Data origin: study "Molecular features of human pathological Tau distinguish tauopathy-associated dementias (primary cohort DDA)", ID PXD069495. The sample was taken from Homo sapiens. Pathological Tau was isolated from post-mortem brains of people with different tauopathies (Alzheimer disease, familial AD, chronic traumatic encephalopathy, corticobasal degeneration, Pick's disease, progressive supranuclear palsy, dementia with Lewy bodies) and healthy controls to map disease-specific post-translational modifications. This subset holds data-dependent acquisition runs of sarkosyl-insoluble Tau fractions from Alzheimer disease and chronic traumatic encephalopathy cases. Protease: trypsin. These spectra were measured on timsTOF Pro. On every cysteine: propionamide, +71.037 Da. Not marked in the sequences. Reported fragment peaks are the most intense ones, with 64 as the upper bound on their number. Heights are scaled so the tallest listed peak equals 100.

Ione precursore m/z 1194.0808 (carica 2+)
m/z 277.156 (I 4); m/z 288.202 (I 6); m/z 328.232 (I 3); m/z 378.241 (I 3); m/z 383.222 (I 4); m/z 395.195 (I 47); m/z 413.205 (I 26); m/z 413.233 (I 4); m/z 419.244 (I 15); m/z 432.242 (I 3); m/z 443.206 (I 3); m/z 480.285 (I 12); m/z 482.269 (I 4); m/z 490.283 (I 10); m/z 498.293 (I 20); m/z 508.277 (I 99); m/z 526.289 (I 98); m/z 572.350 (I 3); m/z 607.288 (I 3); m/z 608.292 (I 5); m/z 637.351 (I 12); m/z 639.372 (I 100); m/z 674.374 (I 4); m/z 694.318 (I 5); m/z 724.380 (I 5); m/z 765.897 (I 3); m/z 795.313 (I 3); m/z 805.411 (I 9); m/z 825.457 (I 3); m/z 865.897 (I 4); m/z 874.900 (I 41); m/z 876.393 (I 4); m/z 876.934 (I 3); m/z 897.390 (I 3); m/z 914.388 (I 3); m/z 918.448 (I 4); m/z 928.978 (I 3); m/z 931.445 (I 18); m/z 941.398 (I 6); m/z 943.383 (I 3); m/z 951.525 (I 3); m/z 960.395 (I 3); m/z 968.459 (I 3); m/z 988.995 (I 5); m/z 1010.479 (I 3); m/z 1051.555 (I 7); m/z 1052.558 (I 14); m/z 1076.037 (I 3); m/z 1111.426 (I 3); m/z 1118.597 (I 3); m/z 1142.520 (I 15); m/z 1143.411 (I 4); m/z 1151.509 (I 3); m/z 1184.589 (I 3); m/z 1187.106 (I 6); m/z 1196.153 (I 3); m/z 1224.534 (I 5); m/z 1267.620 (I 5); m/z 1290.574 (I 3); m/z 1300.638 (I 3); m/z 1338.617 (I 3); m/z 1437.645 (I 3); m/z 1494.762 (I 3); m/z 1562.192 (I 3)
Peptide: (pyro)-ETVTILPGASFFSSDESFAMIR
Confidence: 0.75
Competing matches: nothing close
Peak identities: 639.372 = b6; 508.277 = b5-H2O; 526.289 = b5; 395.195 = b4-H2O; 874.900 = y16++; 413.205 = b4; 498.293 = a5; 931.445 = y17++; 419.244 = y3; 1142.520 = y10; 637.351 = y5; 490.283 = y4; 288.202 = y2; 724.380 = y6; 865.897 = y16-H2O++; 951.525 = b10; 968.459 = y8; 607.288 = int(PGASFF)